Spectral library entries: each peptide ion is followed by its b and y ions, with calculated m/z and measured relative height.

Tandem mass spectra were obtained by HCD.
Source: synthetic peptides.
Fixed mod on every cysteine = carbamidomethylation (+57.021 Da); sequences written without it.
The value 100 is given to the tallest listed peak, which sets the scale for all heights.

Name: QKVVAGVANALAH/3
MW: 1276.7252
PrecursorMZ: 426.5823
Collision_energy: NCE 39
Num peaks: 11
156.077 100 y1
227.114 58 y2
257.161 4 b2
340.198 15 y3
356.229 9 b3
411.235 11 y4
455.298 5 b4
525.278 8 y5
583.356 8 b6
596.315 7 y6
682.425 2 b7

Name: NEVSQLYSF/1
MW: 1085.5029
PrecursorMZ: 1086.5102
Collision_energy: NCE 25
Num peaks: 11
244.093 27 b2
343.161 49 b3
416.182 5 y3
430.193 11 b4
529.266 7 y4
558.252 31 b5
657.324 10 y5
671.336 100 b6
744.356 8 y6
834.399 39 b7
921.431 17 b8

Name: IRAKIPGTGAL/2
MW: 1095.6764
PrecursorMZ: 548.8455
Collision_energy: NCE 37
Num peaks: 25
132.102 45 y1
203.139 24 y2
260.160 5 y3
270.192 14 b2
291.708 3 b5^2
340.234 6 b6^2
341.230 5 b3
361.208 6 y4
368.745 7 b7^2
419.269 11 b8^2
447.780 17 b9^2
469.325 82 b4
483.298 34 b10^2
492.303 14 y10^2
515.282 78 y6
582.409 100 b5
628.366 3 y7
679.461 6 b6
736.483 22 b7
756.461 2 y8
827.499 2 y9
837.531 8 b8
894.552 17 b9
965.589 9 b10
983.600 4 y10

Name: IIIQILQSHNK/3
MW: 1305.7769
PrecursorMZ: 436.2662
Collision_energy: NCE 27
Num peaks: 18
147.113 3 y1
227.175 40 b2
261.156 11 y2
307.156 1 y5^2
340.259 3 b3
363.698 4 y6^2
398.215 8 y3
420.240 8 y7^2
468.318 14 b4
484.270 23 y8^2
485.247 19 y4
540.812 100 y9^2
581.402 6 b5
597.354 32 y10^2
613.305 27 y5
726.389 42 y6
839.473 61 y7
967.532 14 y8

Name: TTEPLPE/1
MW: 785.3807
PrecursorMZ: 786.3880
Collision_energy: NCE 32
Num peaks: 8
203.103 7 b2
245.113 100 y2
332.145 6 b3
358.197 3 y3
429.198 12 b4
455.250 15 y4
542.282 8 b5
584.293 1 y5

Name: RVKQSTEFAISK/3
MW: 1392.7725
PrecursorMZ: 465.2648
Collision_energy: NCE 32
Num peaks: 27
147.113 43 y1
192.640 2 b3^2
234.145 100 y2
256.177 37 b2
256.669 20 b4^2
283.171 2 y5^2
300.185 9 b5^2
347.229 31 y3
350.709 5 b6^2
384.272 61 b3
398.216 2 y7^2
415.230 15 b7^2
418.266 33 y4
488.764 14 b8^2
512.330 24 b4
524.283 20 b9^2
565.334 48 y5
580.825 3 b10^2
599.362 9 b5
624.341 3 b11^2
694.377 32 y6
700.410 4 b6
795.425 15 y7
829.453 10 b7
882.457 15 y8
976.521 2 b8
1047.558 19 b9

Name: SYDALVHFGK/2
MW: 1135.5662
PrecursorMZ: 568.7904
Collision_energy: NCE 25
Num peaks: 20
147.113 4 y1
204.134 9 y2
251.103 36 b2
351.203 18 y3
366.130 40 b3
386.229 4 y7^2
437.167 19 b4
443.743 22 y8^2
488.262 34 y4
525.274 16 y9^2
550.251 11 b5
587.330 40 y5
649.319 5 b6
700.414 30 y6
771.451 34 y7
786.378 8 b7
886.478 100 y8
933.446 5 b8
990.468 3 b9
1049.542 1 y9

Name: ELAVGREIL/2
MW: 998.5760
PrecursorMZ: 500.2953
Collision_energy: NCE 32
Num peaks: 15
132.102 21 y1
243.134 22 b2
245.186 2 y2
313.685 1 b6^2
314.171 7 b3
343.713 4 y6^2
379.232 1 y7^2
530.330 2 y4
587.351 87 y5
626.362 8 b6
686.420 53 y6
755.405 7 b7
757.457 100 y7
868.489 5 b8
870.541 2 y8

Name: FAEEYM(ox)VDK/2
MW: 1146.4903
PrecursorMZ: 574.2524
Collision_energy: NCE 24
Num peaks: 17
147.113 4 y1
219.113 68 b2
262.140 8 y2
336.157 2 y5^2
348.155 14 b3
361.208 6 y3
465.200 6 y7^2
477.198 6 b4
500.718 5 y8^2
508.244 6 y4
640.261 2 b5
671.307 23 y5
787.297 2 b6
800.349 32 y6
886.365 2 b7
929.392 100 y7
1000.429 33 y8

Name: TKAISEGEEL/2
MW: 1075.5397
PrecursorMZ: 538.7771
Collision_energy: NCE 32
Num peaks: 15
132.102 100 y1
230.150 39 b2
261.145 17 y2
301.187 27 b3
390.187 1 y3
408.709 3 b8^2
414.271 52 b4
447.209 3 y4
501.303 10 b5
630.346 17 b6
663.283 10 y6
687.367 22 b7
816.410 62 b8
945.452 52 b9
975.499 3 y9

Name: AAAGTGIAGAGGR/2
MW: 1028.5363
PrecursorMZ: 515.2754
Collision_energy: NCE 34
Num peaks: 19
143.081 51 b2
175.119 4 y1
214.119 13 b3
232.140 2 y2
271.140 8 b4
289.162 10 y3
360.199 7 y4
372.188 2 b5
380.209 2 y9^2
417.220 56 y5
429.209 4 b6
488.258 100 y6
542.293 1 b7
601.342 19 y7
658.363 56 y8
759.411 18 y9
798.410 6 b11
816.432 33 y10
887.469 19 y11

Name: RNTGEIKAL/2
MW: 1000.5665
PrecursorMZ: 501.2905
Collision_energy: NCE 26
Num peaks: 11
132.102 4 y1
203.139 20 y2
331.234 13 y3
372.199 1 b3
400.225 9 b7^2
429.220 1 b4
435.743 100 b8^2
444.318 9 y4
558.263 39 b5
671.347 89 b6
799.442 34 b7

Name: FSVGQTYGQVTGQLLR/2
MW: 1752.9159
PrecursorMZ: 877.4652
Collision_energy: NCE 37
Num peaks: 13
175.119 71 y1
235.108 27 b2
288.203 15 y2
401.287 12 y3
586.367 25 y5
687.415 45 y6
786.483 32 y7
914.542 20 y8
971.563 100 y9
1134.627 79 y10
1235.674 69 y11
1363.733 14 y12
1420.754 36 y13

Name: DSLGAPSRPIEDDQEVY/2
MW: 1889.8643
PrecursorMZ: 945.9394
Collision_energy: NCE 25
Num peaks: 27
182.081 11 y1
203.066 3 b2
281.150 22 y2
316.150 3 b3
373.172 14 b4
410.192 3 y3
444.209 40 b5
619.804 4 b12^2
677.318 3 b13^2
724.339 7 y12^2
741.347 20 b14^2
759.857 2 y13^2
784.395 17 b8
788.368 6 y14^2
805.868 100 b15^2
844.910 1 y15^2
855.402 31 b16^2
897.347 1 y7
994.532 14 b10
1107.484 3 y9
1123.574 10 b11
1238.601 8 b12
1263.585 2 y10
1353.628 5 b13
1447.670 9 y12
1481.687 3 b14
1610.729 2 b15